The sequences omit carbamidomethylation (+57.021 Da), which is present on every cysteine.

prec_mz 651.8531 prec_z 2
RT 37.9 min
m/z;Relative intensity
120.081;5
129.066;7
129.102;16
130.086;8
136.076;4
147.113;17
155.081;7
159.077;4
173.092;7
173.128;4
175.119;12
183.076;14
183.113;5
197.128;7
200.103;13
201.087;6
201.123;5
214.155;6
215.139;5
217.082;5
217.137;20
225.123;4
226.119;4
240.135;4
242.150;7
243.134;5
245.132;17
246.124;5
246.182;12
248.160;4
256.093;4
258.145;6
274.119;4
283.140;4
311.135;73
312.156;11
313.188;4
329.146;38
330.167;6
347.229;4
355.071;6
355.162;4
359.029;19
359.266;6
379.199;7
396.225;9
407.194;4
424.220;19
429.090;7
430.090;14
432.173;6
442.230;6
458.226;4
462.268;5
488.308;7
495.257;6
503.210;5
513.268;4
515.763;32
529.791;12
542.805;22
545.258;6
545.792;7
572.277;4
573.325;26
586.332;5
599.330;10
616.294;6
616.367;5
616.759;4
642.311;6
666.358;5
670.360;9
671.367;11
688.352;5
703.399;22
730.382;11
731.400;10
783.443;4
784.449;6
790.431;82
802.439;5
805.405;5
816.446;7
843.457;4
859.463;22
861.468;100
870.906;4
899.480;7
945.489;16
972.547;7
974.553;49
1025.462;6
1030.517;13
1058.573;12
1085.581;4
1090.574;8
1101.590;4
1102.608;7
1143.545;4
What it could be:
#1 EAQLASSQEIVK: near certain
PTMs: none | Explained intensity: 53% | Cleavages seen: 10 of 11 | Measured neutral mass: 1301.692 Da | Order taken from the database: E1-A2
Labelled peaks: 129.10 [y1-H2O]; 130.09 [y1-NH3]; 147.11 [y1]; 159.08 [int. AS]; 173.09 [a2]; 183.08 [b2-H2O]; 200.10 [int. AQ]; 201.09 [b2]; 214.16 [int. QL-CO]; 215.14 [int. EI-CO]; 225.12 [int. EI-H2O]; 242.15 [int. QL]; 243.13 [int. EI]; 246.18 [y2]; 311.14 [b3-H2O]; 313.19 [int. AQL]; 329.15 [b3]; 359.27 [y3]; 424.22 [b4-H2O]; 432.17 [int. SSQE]; 442.23 [b4]; 458.23 [int. SQEI]; 488.31 [y4]; 495.26 [b5-H2O]; 513.27 [b5]; 542.81 [y10-H2O²⁺]; 616.37 [y5]; 703.40 [y6]; 790.43 [y7]; 843.46 [y8-H2O]; 861.47 [y8]; 974.55 [y9]; 1085.58 [y10-NH3]; 1102.61 [y10]

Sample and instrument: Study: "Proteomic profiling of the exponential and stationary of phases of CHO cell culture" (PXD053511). The biological material was derived from Cricetulus griseus. Conditions of this sample: strain: CHO-K1GS (non-antibody producing); material: cell pellet; medium: CD FortiCHO with 4 mM L-glutamine; treatment: cycloheximide before harvest; dose: 100 µg/ml for 5 min; time: 96 h (exponential phase). Protein digestion was performed with trypsin. Fragmentation by HCD; spectra measured on Orbitrap Eclipse.